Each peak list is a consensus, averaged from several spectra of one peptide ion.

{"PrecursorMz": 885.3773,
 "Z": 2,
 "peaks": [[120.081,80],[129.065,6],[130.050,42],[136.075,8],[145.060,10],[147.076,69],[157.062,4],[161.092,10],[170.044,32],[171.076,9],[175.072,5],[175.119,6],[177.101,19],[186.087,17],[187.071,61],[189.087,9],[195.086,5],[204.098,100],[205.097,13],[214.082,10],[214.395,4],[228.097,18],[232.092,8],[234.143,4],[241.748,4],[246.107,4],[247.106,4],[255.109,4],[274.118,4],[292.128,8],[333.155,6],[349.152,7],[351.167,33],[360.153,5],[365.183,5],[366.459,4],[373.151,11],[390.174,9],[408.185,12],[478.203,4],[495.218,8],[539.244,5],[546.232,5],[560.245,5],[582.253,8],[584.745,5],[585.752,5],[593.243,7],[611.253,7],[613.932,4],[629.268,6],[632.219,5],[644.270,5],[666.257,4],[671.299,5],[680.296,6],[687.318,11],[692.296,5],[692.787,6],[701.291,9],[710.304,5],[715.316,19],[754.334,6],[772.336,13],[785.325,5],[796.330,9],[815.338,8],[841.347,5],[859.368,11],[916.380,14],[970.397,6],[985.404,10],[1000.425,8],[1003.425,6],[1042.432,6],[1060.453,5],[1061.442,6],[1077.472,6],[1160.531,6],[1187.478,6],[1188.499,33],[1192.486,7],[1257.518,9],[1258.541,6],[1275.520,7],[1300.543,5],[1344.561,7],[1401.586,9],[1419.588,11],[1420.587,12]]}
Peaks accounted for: y1 +Q 147.076, y2 +G 204.098, y3 +F 351.167, y4 +G 408.185, y5 +S 495.218, y6 +S 582.253, y7 +Q 710.304, y13 1192.486, b2 +TS 189.087, b3 +G 246.107, b7 715.316, b8 +G 772.336, b9 +S 859.368, b10 +G 916.380, b11 +S 1003.425, b12 +G 1060.453, b13 +Q 1188.499, b14 +S 1275.520, b16 +SG 1419.588, y1-H2O 129.065, y1-NH3 130.050, y2-H2O 186.087, y2-NH3 187.071, y3-H2O 333.155, y4-H2O 390.174, y7-H2O 692.296, y15-H2O 2+ 680.296, b2-H2O 171.076, b3-H2O 228.097, b6-H2O 560.245, b8-H2O 754.334, b9-H2O 841.347, b11-H2O 985.404, b12-H2O 1042.432, b13-H2O 2+ 585.752, b14-H2O 1257.518, b14-H2O 2+ 629.268, b15-H2O 1344.561, b16-H2O 1401.586, b16-H2O 2+ 701.291, a2 161.092, a7 687.318, int(SG) 145.060, int(SS-H2O) 157.062, int(SS) 175.072, int(GF-CO) 177.101, int(HG) 195.086, int(GF) 205.097, int(SGS-H2O) 214.082, int(SGS) 232.092, int(SGF-H2O) 274.118, int(SGF) 292.128, int(SGFG) 349.152, int(SGQS) 360.153, immonium F 120.081, b12 iso1 1061.442, b14-H2O iso1 1258.541, b16 iso1 1420.587
Top candidate: TSGFGQHGSGSGQSSGFGQ
Conf.: 0.99
Other contenders: none found
Modified residues: none | Elemental formula: C72H104N24O29 | Explained intensity: 80% | Cleavages seen: 15 of 18 | Source protein: Filaggrin-2 (FLG2, Q5D862) | Residues: 476-494 | Order not fixed by the main ion series: T1-S2, F4-Q6

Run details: Species: Homo sapiens. Fragmentation type: HCD.